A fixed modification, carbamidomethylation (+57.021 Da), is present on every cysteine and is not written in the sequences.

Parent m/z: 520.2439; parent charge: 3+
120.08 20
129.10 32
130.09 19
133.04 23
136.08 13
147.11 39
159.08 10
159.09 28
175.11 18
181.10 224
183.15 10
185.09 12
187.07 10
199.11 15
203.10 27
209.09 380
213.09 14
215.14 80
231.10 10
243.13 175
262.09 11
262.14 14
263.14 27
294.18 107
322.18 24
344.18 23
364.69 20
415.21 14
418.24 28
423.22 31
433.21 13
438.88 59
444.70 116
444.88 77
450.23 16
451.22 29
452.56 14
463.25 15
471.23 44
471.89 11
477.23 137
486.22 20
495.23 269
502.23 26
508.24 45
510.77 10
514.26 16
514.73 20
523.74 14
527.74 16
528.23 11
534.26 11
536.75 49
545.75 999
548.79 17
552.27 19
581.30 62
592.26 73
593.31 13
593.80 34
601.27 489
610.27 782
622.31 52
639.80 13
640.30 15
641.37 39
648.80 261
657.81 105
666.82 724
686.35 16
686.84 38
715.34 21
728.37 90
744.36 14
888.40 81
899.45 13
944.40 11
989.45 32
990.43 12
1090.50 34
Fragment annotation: 147.11 y1 +K, 262.14 y2 +D, 418.24 y3 +R, 581.30 y4 +Y, 728.37 y5 +F, 364.69 y5(2+), 888.40 y6 +C, 444.70 y6(2+), 989.45 y7 +T, 495.23 y7(2+), 1090.50 y8 +T, 545.75 y8(2+), 610.27 y9(2+) +E, 666.82 y10(2+) +L, 444.88 y10(3+), 715.34 y11(2+) +P, 477.23 y11(3+), 129.10 y1-H2O, 130.09 y1-NH3, 486.22 y7-H2O(2+), 536.75 y8-H2O(2+), 601.27 y9-H2O(2+), 657.81 y10-H2O(2+), 209.09 b2-H2O, 322.18 b3-H2O, 451.22 b4-H2O, 552.27 b5-H2O, 640.30 b10-H2O(2+), 199.11 a2, 175.11 TT-CO internal, 185.09 TT-H2O internal, 203.10 TT internal, 213.09 ET-H2O internal, 215.14 LE-CO internal, 231.10 ET internal, 243.13 LE internal, 262.09 TC internal, 344.18 LET internal, 120.08 F immonium, 133.04 C(cam) immonium, 136.08 Y immonium
Ranking:
#1 EPLETTCFYRDK, 99%
Modifications: only the fixed ones
Chemical formula: C68H103N17O23S
Precursor mass error: -2.2 ppm
Explained intensity: 79%
Measured neutral mass: 1557.710 Da
Stretches of unproven order: none

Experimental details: Experimental condition: run type: standard. For these spectra the fragmentation method was HCD. Source: synthetic peptides.